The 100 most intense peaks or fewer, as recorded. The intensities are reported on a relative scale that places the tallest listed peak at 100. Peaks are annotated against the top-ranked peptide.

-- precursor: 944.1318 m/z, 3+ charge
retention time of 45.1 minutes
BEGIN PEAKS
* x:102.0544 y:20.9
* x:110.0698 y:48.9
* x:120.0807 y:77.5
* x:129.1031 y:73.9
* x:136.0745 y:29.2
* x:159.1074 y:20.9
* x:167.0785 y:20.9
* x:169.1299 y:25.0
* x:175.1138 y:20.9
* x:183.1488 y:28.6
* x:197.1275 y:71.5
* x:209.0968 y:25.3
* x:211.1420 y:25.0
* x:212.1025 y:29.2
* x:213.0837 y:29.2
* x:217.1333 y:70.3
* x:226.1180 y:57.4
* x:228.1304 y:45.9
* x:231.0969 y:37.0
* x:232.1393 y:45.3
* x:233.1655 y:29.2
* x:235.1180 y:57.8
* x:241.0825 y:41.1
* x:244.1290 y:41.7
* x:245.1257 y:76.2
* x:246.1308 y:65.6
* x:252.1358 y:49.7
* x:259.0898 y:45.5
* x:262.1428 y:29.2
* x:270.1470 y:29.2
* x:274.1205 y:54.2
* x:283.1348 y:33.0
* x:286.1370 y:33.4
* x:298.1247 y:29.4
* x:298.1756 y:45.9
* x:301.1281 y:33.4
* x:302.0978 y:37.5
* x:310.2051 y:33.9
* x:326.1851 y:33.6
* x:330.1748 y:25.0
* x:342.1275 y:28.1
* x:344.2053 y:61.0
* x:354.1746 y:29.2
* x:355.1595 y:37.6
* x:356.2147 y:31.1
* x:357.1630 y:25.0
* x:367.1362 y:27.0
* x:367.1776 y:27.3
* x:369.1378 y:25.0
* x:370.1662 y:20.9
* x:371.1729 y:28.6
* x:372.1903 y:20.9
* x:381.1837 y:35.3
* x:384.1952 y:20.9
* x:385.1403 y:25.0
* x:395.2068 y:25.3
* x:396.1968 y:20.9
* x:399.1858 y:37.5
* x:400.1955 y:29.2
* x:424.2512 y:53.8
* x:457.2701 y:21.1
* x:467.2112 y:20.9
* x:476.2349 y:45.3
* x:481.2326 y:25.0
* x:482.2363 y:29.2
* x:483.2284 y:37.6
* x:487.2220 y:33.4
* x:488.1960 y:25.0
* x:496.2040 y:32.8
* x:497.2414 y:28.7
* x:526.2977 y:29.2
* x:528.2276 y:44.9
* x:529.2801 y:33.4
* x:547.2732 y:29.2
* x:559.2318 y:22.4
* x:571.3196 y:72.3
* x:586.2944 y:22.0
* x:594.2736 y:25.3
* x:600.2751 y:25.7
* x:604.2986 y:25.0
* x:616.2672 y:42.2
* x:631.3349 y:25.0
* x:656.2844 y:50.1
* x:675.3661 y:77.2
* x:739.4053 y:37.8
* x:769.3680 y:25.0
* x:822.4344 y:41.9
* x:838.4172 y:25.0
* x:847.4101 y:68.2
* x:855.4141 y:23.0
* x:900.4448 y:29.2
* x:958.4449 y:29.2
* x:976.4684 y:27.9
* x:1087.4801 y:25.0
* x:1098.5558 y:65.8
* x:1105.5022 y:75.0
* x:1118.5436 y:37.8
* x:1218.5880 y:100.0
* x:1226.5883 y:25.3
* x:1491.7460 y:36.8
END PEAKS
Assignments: 262.1428 = y2 +DK, 476.2349 = y4 +DV, 547.2732 = y5 +A, 675.3661 = y6 +K, 847.4101 = y8 +GD, 976.4684 = y9 +E, 1105.5022 = y10 +E, 1218.5880 = y11 +I, 245.1257 = b2 +FP, 571.3196 = b5 +VLN, 739.4053 = b7 +PA, 1098.5558 = b10 +TEE, 1226.5883 = b11 +Q, 129.1031 = y1-H2O, 244.1290 = y2-H2O, 958.4449 = y9-H2O, 1087.4801 = y10-H2O, 326.1851 = b3-H2O, 822.4344 = b8-H2O, 217.1333 = a2, 252.1358 = int PAT-H2O, 270.1470 = int PAT, 286.1370 = int ADV, 302.0978 = int EGD, 372.1903 = int GDKA, 399.1858 = int PATE, 488.1960 = int TEEQ, 528.2276 = int PATEE, 656.2844 = int PATEEQ, 102.0544 = imm(E), 120.0807 = imm(F)
Leading candidate: FPVLNPATEEQIC(+57.02)LIEEGDKADVDK [confident]
Formula: C123H196N30O44S | Precursor error: -0.2 ppm | Explained intensity: 39% | Order not shown by the fragments: F1-P2, V3-N5, P6-A7, T8-E10, I12-L14, G18-D19, D22-V23, D24-K25

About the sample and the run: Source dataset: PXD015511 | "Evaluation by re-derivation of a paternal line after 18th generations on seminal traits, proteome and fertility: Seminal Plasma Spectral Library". The sample was sourced from Oryctolagus cuniculus. Recorded for this sample: strain: paternal line R; material: seminal plasma; extract: 1D SDS-PAGE gel slices, in-gel trypsin digest. Digestion of the proteins employed trypsin. Spectrometer: TripleTOF 5600.